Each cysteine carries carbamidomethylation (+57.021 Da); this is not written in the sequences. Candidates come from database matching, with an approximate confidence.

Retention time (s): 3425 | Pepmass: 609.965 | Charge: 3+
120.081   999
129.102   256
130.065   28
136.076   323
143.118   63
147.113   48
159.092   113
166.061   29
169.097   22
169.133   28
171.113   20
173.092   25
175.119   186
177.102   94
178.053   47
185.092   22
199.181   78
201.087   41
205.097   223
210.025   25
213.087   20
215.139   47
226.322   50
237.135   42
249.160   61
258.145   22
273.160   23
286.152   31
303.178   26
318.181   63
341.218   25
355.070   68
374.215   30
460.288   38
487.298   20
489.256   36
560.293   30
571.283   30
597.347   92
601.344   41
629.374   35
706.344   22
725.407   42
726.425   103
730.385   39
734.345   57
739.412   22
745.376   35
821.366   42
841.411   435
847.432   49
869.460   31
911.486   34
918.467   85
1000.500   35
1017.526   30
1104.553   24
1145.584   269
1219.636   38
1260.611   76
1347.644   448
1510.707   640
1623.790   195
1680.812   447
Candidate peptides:
1. FGLYSDQMRENLAQR [0.99]
Elemental formula: C78H122N24O25S; Matched intensity: 65%; Protein match: Apolipoprotein A-I (Apoa1, P04639); Residues: 182-196; Organism: Rattus norvegicus; Observed mass: 1826.873 Da; Order taken from the database: M8-R9
Identified fragments:
175.119	y1 +R
303.178	y2 +Q
374.215	y3 +A
487.298	y4 +L
601.344	y5 +N
730.385	y6 +E
1017.526	y8 +MR
1145.584	y9 +Q
1260.611	y10 +D
1347.644	y11 +S
1510.707	y12 +Y
1623.790	y13 +L
1680.812	y14 +G
205.097	b2 +FG
318.181	b3 +L
286.152	y2-NH3
869.460	y7-NH3
1000.500	y8-NH3
177.102	a2
143.118	GL-CO internal
171.113	GL internal
120.081	Imm-F
136.076	Imm-Y

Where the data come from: The sample is from Rattus norvegicus. Sample conditions: strain: Brown Norway; material: visual cortex. Digested with trypsin. Recorded on Orbitrap Exploris 480.